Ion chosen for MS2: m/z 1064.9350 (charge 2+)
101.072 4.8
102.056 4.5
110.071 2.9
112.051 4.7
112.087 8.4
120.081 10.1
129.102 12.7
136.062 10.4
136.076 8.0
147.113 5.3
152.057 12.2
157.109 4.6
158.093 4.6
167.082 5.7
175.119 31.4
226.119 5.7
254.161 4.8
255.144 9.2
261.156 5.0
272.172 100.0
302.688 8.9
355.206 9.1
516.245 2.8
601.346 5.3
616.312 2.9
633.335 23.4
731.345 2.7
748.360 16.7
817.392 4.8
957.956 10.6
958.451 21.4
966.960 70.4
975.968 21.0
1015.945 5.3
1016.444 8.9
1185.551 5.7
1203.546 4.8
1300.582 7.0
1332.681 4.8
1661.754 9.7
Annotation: 101.072: Q immonium; 102.056: E immonium; 112.087: R-NH3 immonium; 120.081: F immonium; 157.109: y1-H2O; 158.093: y1-NH3; 175.119: y1; 254.161: y2-H2O; 255.144: y2-NH3; 272.172: y2; 355.206: y3-H3PO4; 601.346: y5-H3PO4; 616.312: b5-NH3; 633.335: b5; 731.345: b6-NH3; 748.360: b6; 817.392: b7-H3PO4; 1015.945: precursor-H3PO4++; 1016.444: precursor-H3PO4++ 13C; 1203.546: b10-H3PO4
Assignment: RITFDDS(ph)EQEEFVT(ph)PR
Reliability: high, 99%
Could also be: -
Monoisotopic mass: 2127.8551 Da
Error: +0.1 ppm
Bonds covered: 4 of 15
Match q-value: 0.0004
Protein match: U3 snoRNA associated (NCU07551, Q7S2Z8)
Taxon: Neurospora crassa

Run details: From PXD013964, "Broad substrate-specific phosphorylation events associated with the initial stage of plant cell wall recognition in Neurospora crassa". The specimen is from Neurospora crassa. Sample conditions: strain: FGSC 2489; genotype: wild type; medium: Vogel's salts, pre-grown on 2% sucrose; treatment: glucomannodextrins; dose: 2 mM; time: 2 minute; extract: IMAC phosphopeptide enrichment. Protease for the digest: trypsin. Mass spectrometer used: Q Exactive.